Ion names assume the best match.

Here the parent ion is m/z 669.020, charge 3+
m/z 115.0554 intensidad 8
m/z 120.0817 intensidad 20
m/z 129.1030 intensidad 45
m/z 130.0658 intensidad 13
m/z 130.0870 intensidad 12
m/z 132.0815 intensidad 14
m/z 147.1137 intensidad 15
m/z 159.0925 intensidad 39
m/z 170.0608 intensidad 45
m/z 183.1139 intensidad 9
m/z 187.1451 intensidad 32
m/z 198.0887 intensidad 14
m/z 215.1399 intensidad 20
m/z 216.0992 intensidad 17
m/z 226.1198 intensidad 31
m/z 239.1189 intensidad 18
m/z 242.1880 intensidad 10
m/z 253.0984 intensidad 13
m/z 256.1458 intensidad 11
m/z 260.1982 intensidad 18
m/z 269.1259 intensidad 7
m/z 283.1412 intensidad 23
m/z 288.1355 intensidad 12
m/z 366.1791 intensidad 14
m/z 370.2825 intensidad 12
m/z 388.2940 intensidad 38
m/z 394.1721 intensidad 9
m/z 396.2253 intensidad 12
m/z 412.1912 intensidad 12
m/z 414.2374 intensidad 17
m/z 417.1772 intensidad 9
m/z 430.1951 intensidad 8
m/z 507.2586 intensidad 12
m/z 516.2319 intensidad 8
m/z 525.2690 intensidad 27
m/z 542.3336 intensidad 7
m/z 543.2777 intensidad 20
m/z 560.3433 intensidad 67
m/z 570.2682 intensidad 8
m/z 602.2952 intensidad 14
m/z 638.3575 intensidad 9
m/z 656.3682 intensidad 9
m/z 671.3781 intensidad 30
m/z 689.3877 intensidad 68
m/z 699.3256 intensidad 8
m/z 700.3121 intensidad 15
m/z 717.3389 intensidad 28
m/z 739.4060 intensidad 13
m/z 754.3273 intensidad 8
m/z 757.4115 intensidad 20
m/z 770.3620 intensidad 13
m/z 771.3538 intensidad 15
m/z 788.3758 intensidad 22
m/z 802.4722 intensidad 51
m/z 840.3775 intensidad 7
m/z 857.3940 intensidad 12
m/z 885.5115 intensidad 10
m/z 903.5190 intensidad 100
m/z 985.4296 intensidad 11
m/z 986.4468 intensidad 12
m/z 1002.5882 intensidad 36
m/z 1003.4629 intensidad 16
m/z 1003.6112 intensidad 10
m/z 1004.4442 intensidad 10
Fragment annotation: 147.11 is y1 +K, 260.20 is y2 +L, 388.29 is y3 +K, 560.34 is y5 +GD, 689.39 is y6 +E, 802.47 is y7 +L, 903.52 is y8 +T, 1002.59 is y9 +V, 570.27 is b5, 717.34 is b6 +F, 788.38 is b7 +A, 1003.46 is b9 +SQ, 129.10 is y1-H2O, 130.09 is y1-NH3, 242.19 is y2-H2O, 370.28 is y3-H2O, 542.33 is y5-H2O, 671.38 is y6-H2O, 885.51 is y8-H2O, 699.33 is b6-H2O, 700.31 is b6-NH3, 770.36 is b7-H2O, 771.35 is b7-NH3, 857.39 is b8-H2O, 986.45 is b9-NH3, 256.15 is a2, 187.15 is internal-TL-CO, 198.09 is internal-SQ-H2O, 215.14 is internal-TL, 216.10 is internal-SQ, 226.12 is internal-PQ, 283.14 is internal-PQG, 414.24 is internal-GDKL, 430.20 is internal-EGDK, 602.30 is internal-PQGTFA, 120.08 is imm F, 159.09 is imm W
Proposed sequence: WPQGTFASQVTLEGDKLK (confident)
Protein: Electron transfer flavoprotein subunit beta (ETFB, P38117)
Location: 144-161
Protein's organism: Homo sapiens
Stretches of unproven order: W1-T5, S8-Q9, G14-D15

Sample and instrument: Source species: Homo sapiens. Fragmentation: HCD.